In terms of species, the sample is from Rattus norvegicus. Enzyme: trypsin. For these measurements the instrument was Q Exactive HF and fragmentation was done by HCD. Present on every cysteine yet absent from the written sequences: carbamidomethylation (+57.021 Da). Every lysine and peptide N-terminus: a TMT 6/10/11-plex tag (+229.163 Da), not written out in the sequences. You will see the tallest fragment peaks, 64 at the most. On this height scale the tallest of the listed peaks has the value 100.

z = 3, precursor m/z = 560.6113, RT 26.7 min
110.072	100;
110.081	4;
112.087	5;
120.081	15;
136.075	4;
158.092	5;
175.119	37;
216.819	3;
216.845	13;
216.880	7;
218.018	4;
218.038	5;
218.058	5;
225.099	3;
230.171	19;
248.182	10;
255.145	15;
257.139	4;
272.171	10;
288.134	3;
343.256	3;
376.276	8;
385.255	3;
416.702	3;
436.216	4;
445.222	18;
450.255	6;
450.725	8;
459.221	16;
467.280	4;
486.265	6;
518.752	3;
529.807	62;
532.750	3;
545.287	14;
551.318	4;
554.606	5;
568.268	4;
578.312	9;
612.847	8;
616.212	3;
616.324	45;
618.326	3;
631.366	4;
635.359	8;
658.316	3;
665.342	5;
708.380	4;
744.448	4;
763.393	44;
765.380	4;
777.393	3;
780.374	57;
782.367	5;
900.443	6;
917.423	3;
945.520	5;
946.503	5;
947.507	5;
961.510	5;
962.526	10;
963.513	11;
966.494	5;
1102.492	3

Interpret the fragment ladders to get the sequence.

The 3+ precursor ion, m/z 560.6113, has neutral mass 1678.812 Da.

y ladder from the C-terminus, baseline water + proton = 19.018:
y1 175.119: +156.101 = R
y2 272.171: +97.052 = P
y3 385.255: +113.084 = L/I
y4 545.287: +160.032 = C(+57.02)
y5 616.324: +71.037 = A
y6 763.393: +147.069 = F
y7 900.443: +137.050 = H
y9 1102.492: +202.049 = a gap that could be D + S
From the last y ion up to MH+: 577.33 = unidentified residues

b series, read from the N-terminus, beginning at a proton (1.007):
b2 450.255: +449.248 = a gap that could be G + Y, after taking off the terminal +229.16
b3 578.312: +128.057 = Q
b4 665.342: +87.030 = S
b5 780.374: +115.032 = D
b6 917.423: +137.049 = H

Together the steps give <gap 449.248>QSDHFACLPR, with each open stretch written as its mass. Any L could be I.

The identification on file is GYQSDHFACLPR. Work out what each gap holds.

Gap 449.248 -> [TMT6plex]-GY (449.248)
Total: 1678.809 Da calculated, 1678.812 Da from the precursor.

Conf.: 99%
Annotation: 110.072 H immonium, 780.374 b(5), 616.324 y(5), 763.393 y(6), 175.119 y(1), 230.171 tag ion, 459.221 b(6)^2, 120.081 F immonium, 255.145 y(2)-NH3, 545.287 y(4), 272.171 y(2), 578.312 b(3), 450.725 y(7)^2, 450.255 b(2), 900.443 y(7), 112.087 R-NH3 immonium, 665.342 b(4), 158.092 y(1)-NH3, 554.606 p-H2O^3, 136.075 Y immonium, 568.268 b(8)^2, 917.423 b(6), 385.255 y(3), 532.750 b(7)^2, 1102.492 y(9)